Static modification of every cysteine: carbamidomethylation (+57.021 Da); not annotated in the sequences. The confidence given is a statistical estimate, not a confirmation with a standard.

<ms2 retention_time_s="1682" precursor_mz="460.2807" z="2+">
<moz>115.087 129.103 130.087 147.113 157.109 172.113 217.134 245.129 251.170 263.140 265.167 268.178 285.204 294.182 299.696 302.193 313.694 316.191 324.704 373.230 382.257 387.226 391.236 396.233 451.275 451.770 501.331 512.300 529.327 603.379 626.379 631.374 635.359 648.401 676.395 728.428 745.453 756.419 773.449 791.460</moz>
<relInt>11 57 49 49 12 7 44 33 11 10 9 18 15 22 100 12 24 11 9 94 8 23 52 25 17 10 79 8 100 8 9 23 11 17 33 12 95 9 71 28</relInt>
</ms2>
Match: RKPFPFK
Estimated probability: 98%
Modified residues: none
Theoretical neutral mass: 918.5440 Da
Mass error: +3.1 ppm
Explained intensity: 66%
Backbone bonds with an ion: 5 of 6
From protein: Protein-arginine deiminase type-1 (PADI1, Q9ULC6)
Taxon: Homo sapiens
Measured neutral mass: 918.547 Da
Order not shown by the fragments: R1-K2
Interpreted peaks: b4 (529.33) | a6 (745.45) | a4 (501.33) | b6 (773.45) | y1-H2O (129.10) | y3 (391.24) | y1-NH3 (130.09) | y1 (147.11) | int(PF-CO) (217.13) | int(PF) (245.13) | b5^2+ (313.69) | b6^2+ (387.23) | y2 (294.18) | b2-NH3 (268.18) | precursor-H2O^2+ (451.28) | b2 (285.20) | y5 (635.36) | precursor-NH3^2+ (451.77) | b4^2+ (265.17) | b5 (626.38) | b6-NH3 (756.42) | b4-NH3 (512.30) | b3 (382.26)

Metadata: Taxonomy: Homo sapiens. Digested with trypsin. How were the ions fragmented? By HCD.